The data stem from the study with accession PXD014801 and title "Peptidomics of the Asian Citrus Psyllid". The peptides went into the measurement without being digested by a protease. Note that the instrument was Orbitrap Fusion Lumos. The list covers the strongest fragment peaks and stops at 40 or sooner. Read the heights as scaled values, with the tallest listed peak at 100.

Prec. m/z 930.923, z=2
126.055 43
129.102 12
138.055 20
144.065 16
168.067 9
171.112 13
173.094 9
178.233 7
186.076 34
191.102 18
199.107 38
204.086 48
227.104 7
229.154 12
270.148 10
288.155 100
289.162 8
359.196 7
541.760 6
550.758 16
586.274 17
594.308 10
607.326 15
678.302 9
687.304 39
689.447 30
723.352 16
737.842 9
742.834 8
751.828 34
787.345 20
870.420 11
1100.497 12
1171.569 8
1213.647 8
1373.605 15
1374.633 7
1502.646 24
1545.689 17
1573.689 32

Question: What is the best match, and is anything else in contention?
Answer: VRNSHEFTEASDEAPTA
How sure: very strong, 99%

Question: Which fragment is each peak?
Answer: 191.10 is y2, 288.16 is y3, 594.31 is b5, 723.35 is b6, 870.42 is b7, 550.76 is b9^2+, 586.27 is b10^2+, 1373.61 is b12, 687.30 is b12^2+, 1502.65 is b13, 751.83 is b13^2+, 1573.69 is b14, 787.35 is b14^2+, 173.09 is y2-18, 678.30 is b12-18^2+, 1545.69 is a14, 171.11 is PT-28 internal, 199.11 is PT internal

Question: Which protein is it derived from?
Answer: Allergen Cr-PI (LOC103514781, A0A1S4EI64), residues 836 to 852.